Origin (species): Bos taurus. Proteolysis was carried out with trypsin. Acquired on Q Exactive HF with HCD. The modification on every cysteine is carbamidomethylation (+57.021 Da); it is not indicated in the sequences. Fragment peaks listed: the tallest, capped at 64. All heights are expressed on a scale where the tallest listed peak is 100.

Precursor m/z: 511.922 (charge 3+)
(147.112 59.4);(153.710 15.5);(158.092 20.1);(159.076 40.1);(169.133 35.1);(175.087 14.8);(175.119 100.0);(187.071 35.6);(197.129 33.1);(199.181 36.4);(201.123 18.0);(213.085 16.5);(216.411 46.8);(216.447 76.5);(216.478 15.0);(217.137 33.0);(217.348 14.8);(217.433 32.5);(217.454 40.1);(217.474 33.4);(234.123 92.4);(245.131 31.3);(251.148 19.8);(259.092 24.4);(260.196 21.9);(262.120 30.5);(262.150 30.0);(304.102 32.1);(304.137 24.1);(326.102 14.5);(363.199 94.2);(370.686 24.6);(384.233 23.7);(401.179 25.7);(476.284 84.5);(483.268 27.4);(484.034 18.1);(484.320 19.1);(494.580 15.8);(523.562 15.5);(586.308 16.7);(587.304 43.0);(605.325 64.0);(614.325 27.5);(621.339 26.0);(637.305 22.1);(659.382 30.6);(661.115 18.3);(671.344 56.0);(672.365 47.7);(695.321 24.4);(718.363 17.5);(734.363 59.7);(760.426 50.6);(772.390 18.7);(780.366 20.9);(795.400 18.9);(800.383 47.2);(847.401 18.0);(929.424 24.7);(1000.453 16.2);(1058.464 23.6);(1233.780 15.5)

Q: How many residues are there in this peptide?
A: It has 13 residues.

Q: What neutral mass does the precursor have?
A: 1532.744 Da, found by subtracting 1.00728 from the m/z and multiplying the difference by 3.

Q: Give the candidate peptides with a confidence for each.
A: RNLETGEEELTSR (almost certain)

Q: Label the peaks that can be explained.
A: 175.119 y1, 262.150 y2, 363.199 y3, 476.284 y4, 605.325 y5, 734.363 y6, 384.233 b3, 614.325 b5, 671.344 b6, 800.383 b7, 929.424 b8, 1058.464 b9, 158.092 y1-17, 587.304 y5-18, 772.390 a7

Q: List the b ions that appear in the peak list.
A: b3, b5, b6, b7, b8 and b9.

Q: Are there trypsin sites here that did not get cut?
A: Total missed: 1 (after R1).

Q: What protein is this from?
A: Serine/threonine-protein phosphatase PGAM5, mitochondrial (PGAM5, E1BIE7), residues 76 to 88.